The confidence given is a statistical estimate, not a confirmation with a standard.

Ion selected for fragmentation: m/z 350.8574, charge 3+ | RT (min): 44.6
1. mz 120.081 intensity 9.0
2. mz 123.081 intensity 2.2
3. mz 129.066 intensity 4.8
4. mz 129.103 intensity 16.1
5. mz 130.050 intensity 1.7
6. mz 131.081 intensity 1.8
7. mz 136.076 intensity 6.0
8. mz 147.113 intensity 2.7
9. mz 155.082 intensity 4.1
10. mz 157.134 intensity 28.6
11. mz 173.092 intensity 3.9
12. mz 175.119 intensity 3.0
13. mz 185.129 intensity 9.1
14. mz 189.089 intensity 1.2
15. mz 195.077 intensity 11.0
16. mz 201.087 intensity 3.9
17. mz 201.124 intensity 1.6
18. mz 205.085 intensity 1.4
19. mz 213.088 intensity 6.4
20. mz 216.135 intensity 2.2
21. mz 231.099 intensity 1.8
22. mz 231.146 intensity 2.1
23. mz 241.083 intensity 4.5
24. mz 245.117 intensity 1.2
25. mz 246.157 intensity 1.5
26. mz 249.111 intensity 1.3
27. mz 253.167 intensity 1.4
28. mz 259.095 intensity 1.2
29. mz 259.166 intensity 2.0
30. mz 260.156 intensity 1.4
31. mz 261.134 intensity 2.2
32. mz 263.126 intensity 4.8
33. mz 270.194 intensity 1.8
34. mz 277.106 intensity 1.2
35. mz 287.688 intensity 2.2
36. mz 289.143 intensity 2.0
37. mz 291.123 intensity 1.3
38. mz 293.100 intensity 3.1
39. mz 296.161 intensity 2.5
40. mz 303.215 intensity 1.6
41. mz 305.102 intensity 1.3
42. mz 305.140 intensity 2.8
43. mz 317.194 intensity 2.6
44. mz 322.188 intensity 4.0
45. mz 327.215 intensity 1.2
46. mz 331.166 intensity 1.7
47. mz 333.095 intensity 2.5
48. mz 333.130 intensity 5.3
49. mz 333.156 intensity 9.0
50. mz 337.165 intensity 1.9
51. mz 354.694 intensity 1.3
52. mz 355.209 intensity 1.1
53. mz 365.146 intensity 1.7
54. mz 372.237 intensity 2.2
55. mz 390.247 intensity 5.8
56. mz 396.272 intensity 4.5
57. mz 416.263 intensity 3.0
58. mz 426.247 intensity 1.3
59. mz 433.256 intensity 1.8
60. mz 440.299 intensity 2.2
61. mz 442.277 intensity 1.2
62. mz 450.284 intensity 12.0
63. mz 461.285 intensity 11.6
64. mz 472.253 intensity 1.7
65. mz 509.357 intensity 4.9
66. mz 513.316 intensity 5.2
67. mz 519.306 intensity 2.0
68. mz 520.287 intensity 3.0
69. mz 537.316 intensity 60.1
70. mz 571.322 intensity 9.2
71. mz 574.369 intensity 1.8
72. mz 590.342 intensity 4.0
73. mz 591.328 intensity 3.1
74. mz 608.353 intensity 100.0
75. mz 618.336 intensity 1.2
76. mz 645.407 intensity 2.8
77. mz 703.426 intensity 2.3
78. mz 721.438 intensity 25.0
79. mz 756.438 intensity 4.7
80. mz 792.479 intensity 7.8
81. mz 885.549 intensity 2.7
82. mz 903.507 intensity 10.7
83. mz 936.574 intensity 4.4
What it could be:
1. EEALASKRF - confident, 99%
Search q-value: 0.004
Protein: Smoothelin (SMTN, P53814)
Position in protein: 46-54
Precursor neutral mass: 1049.550 Da
Stretches of unproven order: R8-F9
Interpreted peaks: 120.081 = Imm-F; 157.134 = int(AL-CO); 173.092 = int(EA-CO); 185.129 = int(AL); 201.087 = int(EA); 216.135 = int(SK); 231.099 = a2; 241.083 = b2-H2O; 259.095 = b2; 260.156 = y4-H2O++; 322.188 = y2; 372.237 = int(SKR); 433.256 = y3-NH3; 450.284 = y3; 519.306 = y4-H2O; 520.287 = y4-NH3; 537.316 = y4; 590.342 = y5-H2O; 591.328 = y5-NH3; 608.353 = y5; 703.426 = y6-H2O; 721.438 = y6; 792.479 = y7; 903.507 = y8-H2O

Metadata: The sample comes from Homo sapiens. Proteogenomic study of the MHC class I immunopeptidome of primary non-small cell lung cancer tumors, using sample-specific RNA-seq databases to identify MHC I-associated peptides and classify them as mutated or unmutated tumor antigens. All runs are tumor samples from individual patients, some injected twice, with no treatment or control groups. Conditions of this sample: material: lung tumor tissue; clinical group: non-small cell lung carcinoma; extract: MHC class I immunoprecipitation (W6/32), eluted peptides. Peptides analyzed as is, no protease digest. Which instrument? orbitrap.